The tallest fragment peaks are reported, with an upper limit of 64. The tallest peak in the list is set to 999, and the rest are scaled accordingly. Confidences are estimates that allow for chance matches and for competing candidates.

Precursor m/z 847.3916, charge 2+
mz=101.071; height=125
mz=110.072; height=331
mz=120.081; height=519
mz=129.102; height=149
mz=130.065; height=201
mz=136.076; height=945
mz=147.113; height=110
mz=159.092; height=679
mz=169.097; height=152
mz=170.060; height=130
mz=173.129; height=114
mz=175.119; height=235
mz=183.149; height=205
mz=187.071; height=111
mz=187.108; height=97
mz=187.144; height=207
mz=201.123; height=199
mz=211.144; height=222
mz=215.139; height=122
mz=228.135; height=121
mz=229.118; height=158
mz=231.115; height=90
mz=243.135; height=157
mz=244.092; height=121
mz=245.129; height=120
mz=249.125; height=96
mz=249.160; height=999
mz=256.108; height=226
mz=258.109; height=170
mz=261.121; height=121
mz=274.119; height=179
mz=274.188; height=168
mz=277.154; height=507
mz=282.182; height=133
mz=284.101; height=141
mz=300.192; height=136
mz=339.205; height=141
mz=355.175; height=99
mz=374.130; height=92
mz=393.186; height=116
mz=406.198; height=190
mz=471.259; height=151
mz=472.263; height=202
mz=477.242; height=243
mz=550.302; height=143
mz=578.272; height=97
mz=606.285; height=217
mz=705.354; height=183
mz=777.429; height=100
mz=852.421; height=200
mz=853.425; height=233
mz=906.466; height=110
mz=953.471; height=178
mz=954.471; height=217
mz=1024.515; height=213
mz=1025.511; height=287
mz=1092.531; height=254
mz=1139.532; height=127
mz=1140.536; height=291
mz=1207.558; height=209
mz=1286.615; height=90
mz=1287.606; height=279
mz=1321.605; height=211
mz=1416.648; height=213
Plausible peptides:
1. WSVNN(deam)GEENLFEVR (99%)
Modifications: deamidation on N5 | Elemental formula: C74H108N20O26 | Calculated mass: 1692.7744 Da | Intensity explained: 23% | Backbone bonds with an ion: 9 of 13 | Source protein: DNA-directed RNA polymerase I subunit RPA135 (RPA135, P22138) | Protein positions: 143-156 | Organism: Saccharomyces cerevisiae | Measured neutral mass: 1692.769 Da | Order not shown by the fragments: W1-S2, G6-E7, N9-L10, F11-E12
Ion assignments: 120.081 (Imm-F), 159.092 (Imm-W), 175.119 (y1), 256.108 (b2-H2O), 274.119 (b2), 274.188 (y2), 355.175 (b3-H2O), 550.302 (y4), 777.429 (y6), 906.466 (y7), 1092.531 (y9), 1207.558 (y10), 1321.605 (y11)

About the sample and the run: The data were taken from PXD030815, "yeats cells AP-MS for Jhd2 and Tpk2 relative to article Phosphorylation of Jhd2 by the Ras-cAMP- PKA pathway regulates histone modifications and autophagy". Biological source: Saccharomyces cerevisiae. Digestion enzyme: trypsin. Setup: Q Exactive HF, HCD.